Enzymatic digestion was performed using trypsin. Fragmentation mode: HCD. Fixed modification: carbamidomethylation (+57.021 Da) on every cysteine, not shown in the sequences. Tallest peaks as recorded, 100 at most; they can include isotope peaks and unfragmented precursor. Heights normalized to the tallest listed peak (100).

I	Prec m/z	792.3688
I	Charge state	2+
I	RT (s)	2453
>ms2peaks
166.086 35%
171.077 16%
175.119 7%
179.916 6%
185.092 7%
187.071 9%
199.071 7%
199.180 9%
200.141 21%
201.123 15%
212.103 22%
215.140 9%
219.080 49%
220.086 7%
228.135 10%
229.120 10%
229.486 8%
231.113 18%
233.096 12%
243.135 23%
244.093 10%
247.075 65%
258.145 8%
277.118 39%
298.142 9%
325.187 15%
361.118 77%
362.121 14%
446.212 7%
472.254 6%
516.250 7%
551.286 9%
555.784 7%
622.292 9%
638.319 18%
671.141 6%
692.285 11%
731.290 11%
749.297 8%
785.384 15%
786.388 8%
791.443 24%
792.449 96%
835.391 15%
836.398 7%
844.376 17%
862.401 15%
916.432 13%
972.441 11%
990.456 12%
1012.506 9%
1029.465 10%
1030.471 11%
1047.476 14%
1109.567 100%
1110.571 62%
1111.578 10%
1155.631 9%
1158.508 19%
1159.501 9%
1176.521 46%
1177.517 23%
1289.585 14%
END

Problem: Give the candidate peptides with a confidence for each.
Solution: EMFFHGLQGELEF
Confidence: 0.99

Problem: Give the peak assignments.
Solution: y1 +F (166.086); b5 (692.285); b6 +G (749.297); b7 +L (862.401); b8 +Q (990.456); b9 +G (1047.476); b10 +E (1176.521); b11 +L (1289.585); y2-H2O (277.118); b6-H2O (731.290); b7-H2O (844.376); b8-H2O (972.441); b9-H2O (1029.465); b10-H2O (1158.508); a2 (233.096); b9-H2O M+1 (1030.471); b10-H2O M+1 (1159.501); b10 M+1 (1177.517)
Probably mixed in: DMNIPNIFSFEQK [z=2] - b2 (247.075); b3 (361.118); y4 (551.286); y5 (638.319); y6 (785.384); y8 (1012.506); y9 (1109.567)